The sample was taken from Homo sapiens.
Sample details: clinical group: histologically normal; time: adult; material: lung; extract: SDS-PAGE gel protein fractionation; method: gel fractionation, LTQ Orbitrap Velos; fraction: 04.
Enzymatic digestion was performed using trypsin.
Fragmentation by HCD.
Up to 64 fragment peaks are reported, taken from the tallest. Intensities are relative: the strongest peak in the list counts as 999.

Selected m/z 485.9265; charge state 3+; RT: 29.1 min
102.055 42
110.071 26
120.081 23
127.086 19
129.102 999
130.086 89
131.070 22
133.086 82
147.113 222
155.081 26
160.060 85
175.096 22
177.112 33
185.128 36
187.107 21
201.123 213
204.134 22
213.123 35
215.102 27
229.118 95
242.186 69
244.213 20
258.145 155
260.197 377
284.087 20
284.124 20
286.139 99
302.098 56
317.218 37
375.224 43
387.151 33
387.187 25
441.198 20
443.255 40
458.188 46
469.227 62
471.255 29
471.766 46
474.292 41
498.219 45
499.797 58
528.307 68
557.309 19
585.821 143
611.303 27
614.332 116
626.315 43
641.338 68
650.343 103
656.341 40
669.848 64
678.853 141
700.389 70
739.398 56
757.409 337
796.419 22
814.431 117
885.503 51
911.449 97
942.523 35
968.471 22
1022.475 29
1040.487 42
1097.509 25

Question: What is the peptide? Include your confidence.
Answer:
* (carb)-LEGDLKGPEVDIK | firm, 99%

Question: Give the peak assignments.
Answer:
| m/z | ion |
|---|---|
| 147.113 | y(1) |
| 260.197 | y(2) |
| 375.224 | y(3) |
| 474.292 | y(4) |
| 700.389 | y(6) |
| 757.409 | y(7) |
| 885.503 | y(8) |
| 443.255 | y(8)++ |
| 499.797 | y(9)++ |
| 557.309 | y(10)++ |
| 585.821 | y(11)++ |
| 650.343 | y(12)++ |
| 286.139 | b(2) |
| 458.188 | b(4) |
| 130.086 | y(1)-NH3 |
| 242.186 | y(2)-H2O |
| 739.398 | y(7)-H2O |
| 641.338 | y(12)-H2O++ |
| 129.102 | a(1) |
| 258.145 | a(2) |
| 127.086 | GP-CO internal |
| 155.081 | GP internal |
| 187.107 | VD-CO internal |
| 201.123 | DL-CO internal |
| 215.102 | VD internal |
| 229.118 | DL internal |
| 284.087 | EGD-H2O internal |
| 284.124 | GPE internal |
| 302.098 | EGD internal |
| 441.198 | PEVD internal |
| 102.055 | imm. E |

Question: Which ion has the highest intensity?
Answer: m/z 129.102, ion a(1), the first residue (L), charge 1+, minus CO.